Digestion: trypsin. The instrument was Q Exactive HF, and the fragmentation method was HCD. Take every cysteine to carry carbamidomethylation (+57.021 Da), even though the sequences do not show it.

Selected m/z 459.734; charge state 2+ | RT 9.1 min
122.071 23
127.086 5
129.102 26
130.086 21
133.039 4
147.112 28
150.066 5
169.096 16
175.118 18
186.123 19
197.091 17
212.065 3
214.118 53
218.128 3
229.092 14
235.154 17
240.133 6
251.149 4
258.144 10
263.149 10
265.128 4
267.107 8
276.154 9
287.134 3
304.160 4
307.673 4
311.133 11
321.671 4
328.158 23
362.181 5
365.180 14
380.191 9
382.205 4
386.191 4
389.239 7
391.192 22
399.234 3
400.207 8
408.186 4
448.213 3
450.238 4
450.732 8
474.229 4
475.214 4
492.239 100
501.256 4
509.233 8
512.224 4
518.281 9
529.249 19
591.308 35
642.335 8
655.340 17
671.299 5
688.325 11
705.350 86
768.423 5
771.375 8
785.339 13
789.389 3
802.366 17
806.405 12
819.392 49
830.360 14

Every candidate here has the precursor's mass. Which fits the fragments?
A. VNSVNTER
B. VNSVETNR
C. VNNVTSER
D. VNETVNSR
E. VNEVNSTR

VNNVTSER, choice C.

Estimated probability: 99%
Matched peaks: {"y(4)": 492.239, "y(6)": 705.350, "b(2)": 214.118, "y(7)": 819.392, "y(5)": 591.308, "b(3)": 328.158, "y(3)": 391.192, "a(2)": 186.123, "y(1)": 175.118, "y(7)-NH3": 802.366, "b(2)-NH3": 197.091, "int. NN": 229.092, "y(6)-NH3": 688.325, "b(3)-NH3": 311.133, "precursor-H2O^2+": 450.732, "y(2)": 304.160, "y(4)-NH3": 475.214, "y(4)-H2O": 474.229, "y(2)-NH3": 287.134}